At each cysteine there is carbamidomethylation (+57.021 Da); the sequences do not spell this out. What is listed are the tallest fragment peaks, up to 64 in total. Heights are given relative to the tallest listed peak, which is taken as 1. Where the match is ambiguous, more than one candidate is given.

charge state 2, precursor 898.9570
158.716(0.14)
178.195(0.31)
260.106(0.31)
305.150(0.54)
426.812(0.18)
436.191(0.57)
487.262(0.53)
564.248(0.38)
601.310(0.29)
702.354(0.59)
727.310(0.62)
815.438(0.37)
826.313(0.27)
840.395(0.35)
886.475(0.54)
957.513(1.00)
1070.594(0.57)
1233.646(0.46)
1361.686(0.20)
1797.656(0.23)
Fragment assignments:
* 487.262 = y4
* 601.310 = y5
* 702.354 = y6
* 815.438 = y7
* 886.475 = y8
* 957.513 = y9
* 1070.594 = y10
* 305.150 = b2
* 436.191 = b3
* 564.248 = b4
* 727.310 = b5
* 840.395 = b6
* 260.106 = int. MQ
Best hit: (+27.99)-YIMQYIAAITNPSQR
Confidence in the match: 0.90
Chemical formula: C80H125N21O24S
Calculated monoisotopic mass: 1795.8927 Da
Precursor error: +3.7 ppm
Explained intensity: 79%
Bonds covered: 10 of 14
Precursor neutral mass: 1795.899 Da

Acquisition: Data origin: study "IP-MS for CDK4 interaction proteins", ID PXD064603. The sample is from Homo sapiens. Sample details: strain: HEK-293T; material: cells; genotype: Flag-CDK4 overexpression; treatment: anti-Flag immunoprecipitation; time: 48 h after transfection; extract: Flag M2-agarose pull-down, SDS-PAGE. Enzymatic digestion was performed using trypsin. Run on Orbitrap Fusion Lumos, fragmented with HCD.